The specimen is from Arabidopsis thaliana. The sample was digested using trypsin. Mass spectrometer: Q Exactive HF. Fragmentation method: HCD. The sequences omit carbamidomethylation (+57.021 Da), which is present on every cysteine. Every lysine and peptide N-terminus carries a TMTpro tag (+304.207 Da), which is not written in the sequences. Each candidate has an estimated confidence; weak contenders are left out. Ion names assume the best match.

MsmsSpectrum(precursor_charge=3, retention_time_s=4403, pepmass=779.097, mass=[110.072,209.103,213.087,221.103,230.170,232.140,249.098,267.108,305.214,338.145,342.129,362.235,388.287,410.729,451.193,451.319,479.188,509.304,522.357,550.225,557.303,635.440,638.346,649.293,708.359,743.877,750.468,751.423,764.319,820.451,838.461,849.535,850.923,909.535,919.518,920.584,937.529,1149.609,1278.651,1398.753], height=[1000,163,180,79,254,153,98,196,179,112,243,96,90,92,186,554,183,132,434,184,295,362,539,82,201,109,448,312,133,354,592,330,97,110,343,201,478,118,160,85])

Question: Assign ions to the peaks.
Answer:
451.319	y1
522.357	y2
635.440	y3
750.468	y4
849.535	y5
1398.753	y10
362.235	b1
509.304	b2
638.346	b3
751.423	b4
838.461	b5
937.529	b6
1149.609	b8
1278.651	b9
708.359	b10++
743.877	b11++
850.923	b13++
820.451	b5-H2O
919.518	b6-H2O
909.535	a6
209.103	int HA
213.087	int PD
249.098	int EH-H2O
267.108	int EH
338.145	int EHA
342.129	int PDE
479.188	int PDEH
550.225	int PDEHA
649.293	int PDEHAV
110.072	immonium H
305.214	cleaved tag

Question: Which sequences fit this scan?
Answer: {"GFEISVPDEHAVDLAK": "99%"}

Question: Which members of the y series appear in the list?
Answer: y1, y2, y3, y4, y5 and y10.

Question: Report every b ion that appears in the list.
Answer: b1, b2, b3, b4, b5, b6, b8, b9, b10, b11 and b13.